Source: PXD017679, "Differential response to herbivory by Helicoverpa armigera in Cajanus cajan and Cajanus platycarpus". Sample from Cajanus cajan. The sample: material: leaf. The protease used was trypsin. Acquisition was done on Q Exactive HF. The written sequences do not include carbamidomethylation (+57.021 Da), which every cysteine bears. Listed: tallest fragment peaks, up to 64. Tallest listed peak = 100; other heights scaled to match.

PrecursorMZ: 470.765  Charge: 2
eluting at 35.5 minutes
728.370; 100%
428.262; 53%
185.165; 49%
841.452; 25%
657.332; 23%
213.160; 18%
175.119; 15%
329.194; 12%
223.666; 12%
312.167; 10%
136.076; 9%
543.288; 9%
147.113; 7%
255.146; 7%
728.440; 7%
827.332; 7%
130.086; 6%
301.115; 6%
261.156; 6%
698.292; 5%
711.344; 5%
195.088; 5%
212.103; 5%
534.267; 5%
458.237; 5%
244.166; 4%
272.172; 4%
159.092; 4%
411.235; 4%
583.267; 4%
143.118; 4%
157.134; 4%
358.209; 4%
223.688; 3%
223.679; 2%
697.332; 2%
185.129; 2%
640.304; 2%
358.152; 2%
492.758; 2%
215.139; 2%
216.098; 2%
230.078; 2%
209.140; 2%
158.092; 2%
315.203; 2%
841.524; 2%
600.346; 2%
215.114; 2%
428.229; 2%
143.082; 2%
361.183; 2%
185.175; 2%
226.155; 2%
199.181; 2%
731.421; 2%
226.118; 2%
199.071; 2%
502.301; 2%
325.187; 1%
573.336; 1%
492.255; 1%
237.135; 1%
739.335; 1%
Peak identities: 175.12: y1, 272.17: y2, 329.19: y3, 428.26: y4, 543.29: y5, 657.33: y6, 728.37: y7, 841.45: y8, 213.16: b2, 158.09: y1-17, 255.15: y2-17, 312.17: y3-17, 411.24: y4-17, 640.30: y6-17, 711.34: y7-17, 185.17: a2, 157.13: LA-28 internal, 185.13: LA internal, 230.08: ND internal, 301.12: AND internal
Best match: VLANDVGPR
Probability: 99%
Formula: C40H69N13O13; Calculated monoisotopic mass: 939.5138 Da; Matched intensity: 71%; Cleavages seen: 8 of 8; Source protein: 1-aminocyclopropane-1-carboxylate oxidase isogeny 1 (KK1_015467, A0A151SYZ3); Protein positions: 187-195; Order not shown by the fragments: none